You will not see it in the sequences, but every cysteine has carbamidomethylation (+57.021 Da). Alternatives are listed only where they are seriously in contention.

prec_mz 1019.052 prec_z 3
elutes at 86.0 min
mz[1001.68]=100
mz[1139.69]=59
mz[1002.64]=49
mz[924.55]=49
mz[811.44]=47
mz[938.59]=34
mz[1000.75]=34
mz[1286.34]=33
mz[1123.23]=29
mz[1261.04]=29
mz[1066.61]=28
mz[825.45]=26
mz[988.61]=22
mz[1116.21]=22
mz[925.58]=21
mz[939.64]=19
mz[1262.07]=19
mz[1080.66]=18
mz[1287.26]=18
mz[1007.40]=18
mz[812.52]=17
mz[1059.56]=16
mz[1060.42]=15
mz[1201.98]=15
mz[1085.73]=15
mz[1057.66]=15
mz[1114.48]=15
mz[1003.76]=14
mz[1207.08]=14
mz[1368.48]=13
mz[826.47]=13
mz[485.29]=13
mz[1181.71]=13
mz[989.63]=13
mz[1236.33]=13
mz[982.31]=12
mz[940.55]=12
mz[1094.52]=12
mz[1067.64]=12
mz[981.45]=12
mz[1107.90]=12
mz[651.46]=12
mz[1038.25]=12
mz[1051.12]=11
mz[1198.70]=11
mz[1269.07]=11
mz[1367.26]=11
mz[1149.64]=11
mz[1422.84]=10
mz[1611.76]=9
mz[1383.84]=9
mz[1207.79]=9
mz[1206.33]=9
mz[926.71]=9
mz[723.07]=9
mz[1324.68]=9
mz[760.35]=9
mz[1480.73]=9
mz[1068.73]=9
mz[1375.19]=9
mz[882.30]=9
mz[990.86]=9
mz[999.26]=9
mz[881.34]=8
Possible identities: not identified
Neutral mass: 3054.134 Da

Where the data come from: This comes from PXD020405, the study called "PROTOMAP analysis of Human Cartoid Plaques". This one is from Homo sapiens. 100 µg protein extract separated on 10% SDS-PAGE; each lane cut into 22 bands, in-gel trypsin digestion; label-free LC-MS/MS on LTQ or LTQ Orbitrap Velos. The sample: material: carotid atherosclerotic plaque tissue; clinical group: carotid atherosclerosis; method: SDS-PAGE in-gel tryptic digest, label-free LC-MS/MS; fraction: gel band 6. The proteins underwent trypsin digestion. Tandem mass spectra were obtained by CID. Expect fragment mass errors of up to 0.5 m/z.